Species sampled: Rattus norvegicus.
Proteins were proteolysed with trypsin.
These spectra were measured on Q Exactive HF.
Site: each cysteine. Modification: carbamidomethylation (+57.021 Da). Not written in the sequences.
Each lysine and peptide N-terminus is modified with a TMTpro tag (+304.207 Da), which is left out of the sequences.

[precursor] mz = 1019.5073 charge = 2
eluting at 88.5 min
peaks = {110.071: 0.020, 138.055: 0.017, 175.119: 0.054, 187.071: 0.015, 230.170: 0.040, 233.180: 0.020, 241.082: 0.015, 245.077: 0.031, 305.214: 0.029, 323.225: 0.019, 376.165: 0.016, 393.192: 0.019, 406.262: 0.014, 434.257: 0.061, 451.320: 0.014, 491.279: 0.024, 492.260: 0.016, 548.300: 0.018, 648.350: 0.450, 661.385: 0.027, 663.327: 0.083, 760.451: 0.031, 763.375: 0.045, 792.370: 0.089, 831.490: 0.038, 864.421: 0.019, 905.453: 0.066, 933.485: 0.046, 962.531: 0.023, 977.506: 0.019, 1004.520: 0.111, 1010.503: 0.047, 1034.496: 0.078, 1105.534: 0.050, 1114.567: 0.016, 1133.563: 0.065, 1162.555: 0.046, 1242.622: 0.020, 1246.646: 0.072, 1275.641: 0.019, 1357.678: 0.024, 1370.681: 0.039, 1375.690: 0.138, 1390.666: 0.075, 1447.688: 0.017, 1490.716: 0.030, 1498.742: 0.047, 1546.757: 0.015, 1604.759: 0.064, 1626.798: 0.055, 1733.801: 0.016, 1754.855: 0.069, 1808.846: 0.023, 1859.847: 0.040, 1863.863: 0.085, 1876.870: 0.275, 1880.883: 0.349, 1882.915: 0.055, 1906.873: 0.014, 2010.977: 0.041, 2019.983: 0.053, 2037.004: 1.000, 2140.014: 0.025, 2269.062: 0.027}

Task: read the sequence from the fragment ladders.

The precursor's neutral mass is 2037.000 Da, given m/z 1019.5073 and charge 2+.

Take water plus a proton (19.018) as the start and read the y series from the C-terminus:
y1 175.119: +156.101 = R
y3 393.192: +218.073 = a gap that may be A + M(+15.99), or M + S (this step gives no order)
y4 492.260: +99.068 = V
y? 648.350: +156.090 = a gap that may be R, or G + V (this step gives no order)
y? 763.375: +115.025 = D
y? 933.485: +170.110 = a gap that may be A + V, or G + L/I (this step gives no order)
y? 1004.520: +71.035 = A
y? 1133.563: +129.043 = E
y? 1246.646: +113.083 = L/I
y? 1375.690: +129.044 = E
y? 1490.716: +115.026 = D
y? 1604.759: +114.043 = N
The gap from the last y ion to the whole peptide (MH+) is 433.25, which corresponds to E with the terminal +304.21

b series, reading in from the N-terminus, initial value a proton (1.007):
b1 434.257: +433.250 = E with the terminal +304.21
b2 548.300: +114.043 = N
b3 663.327: +115.027 = D
b4 792.370: +129.043 = E
b5 905.453: +113.083 = L/I
b6 1034.496: +129.043 = E
b7 1105.534: +71.038 = A
b8 1162.555: +57.021 = G
b9 1275.641: +113.086 = L/I
b10 1390.666: +115.025 = D
b11 1447.688: +57.022 = G
b12 1546.757: +99.069 = V

Sequence with mass gaps: ENDELEAGLDGVV<gap 218.073>R. Mass does not tell L from I, so L stands for either.

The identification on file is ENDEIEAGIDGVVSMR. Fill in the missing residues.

- SM: calculated 218.073, observed 218.073
The whole peptide comes to 2037.001 Da, against 2037.000 measured.

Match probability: 99%
Ions assigned: 175.119 y1, 393.192 y3, 492.260 y4, 648.350 y6, 763.375 y7, 933.485 y9, 1004.520 y10, 1133.563 y11, 1246.646 y12, 1375.690 y13, 1490.716 y14, 1604.759 y15, 434.257 b1, 548.300 b2, 663.327 b3, 792.370 b4, 905.453 b5, 1034.496 b6, 1105.534 b7, 1162.555 b8, 1275.641 b9, 1390.666 b10, 1447.688 b11, 1546.757 b12, 376.165 y3-NH3, 1357.678 y13-H2O, 406.262 a1, 1010.503 precursor-H2O++, 245.077 internal-DE, 305.214 whole tag